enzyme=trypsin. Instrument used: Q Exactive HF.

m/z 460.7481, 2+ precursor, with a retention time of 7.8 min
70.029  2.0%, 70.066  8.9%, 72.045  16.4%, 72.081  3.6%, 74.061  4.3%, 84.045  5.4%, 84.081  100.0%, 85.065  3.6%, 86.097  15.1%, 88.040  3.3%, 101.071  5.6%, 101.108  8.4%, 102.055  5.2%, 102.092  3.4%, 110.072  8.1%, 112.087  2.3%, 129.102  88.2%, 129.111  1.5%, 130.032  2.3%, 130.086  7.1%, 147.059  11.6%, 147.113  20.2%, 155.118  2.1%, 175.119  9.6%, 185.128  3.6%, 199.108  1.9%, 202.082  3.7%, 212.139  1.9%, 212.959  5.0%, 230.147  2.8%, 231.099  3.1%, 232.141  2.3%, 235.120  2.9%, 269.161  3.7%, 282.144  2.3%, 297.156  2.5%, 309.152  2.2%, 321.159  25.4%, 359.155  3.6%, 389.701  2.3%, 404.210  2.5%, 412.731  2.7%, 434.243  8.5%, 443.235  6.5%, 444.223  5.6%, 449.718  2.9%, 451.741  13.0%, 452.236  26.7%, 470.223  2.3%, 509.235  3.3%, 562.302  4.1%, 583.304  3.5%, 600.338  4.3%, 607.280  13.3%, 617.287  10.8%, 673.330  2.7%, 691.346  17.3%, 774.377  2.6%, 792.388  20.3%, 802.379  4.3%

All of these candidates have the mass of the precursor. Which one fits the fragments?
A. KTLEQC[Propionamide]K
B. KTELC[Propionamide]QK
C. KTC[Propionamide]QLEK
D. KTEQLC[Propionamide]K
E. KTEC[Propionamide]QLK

D = KTEQLC[Propionamide]K. Matching b and y ions: 7 for A, 6 for B, 5 for C, 9 for D and 6 for E.

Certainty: high
Peaks accounted for: Imm-T 74.06, Imm-E-H2O 84.05, Imm-K-NH3 84.08, Imm-L/I 86.10, Imm-Q 101.07, a1 101.11, Imm-E 102.06, y1-H2O 129.10, y1-NH3 130.09, y1 147.11, b2-H2O 212.14, b2 230.15, b4-H2O 2+ 235.12, y2 321.16, int TEQ 359.16, y3 434.24, prec-H2O 2+ 451.74, prec-NH3 2+ 452.24, b4-NH3 470.22, y4 562.30, b5-NH3 583.30, b5 600.34, y5-H2O 673.33, y5 691.35, b6 774.38, y6 792.39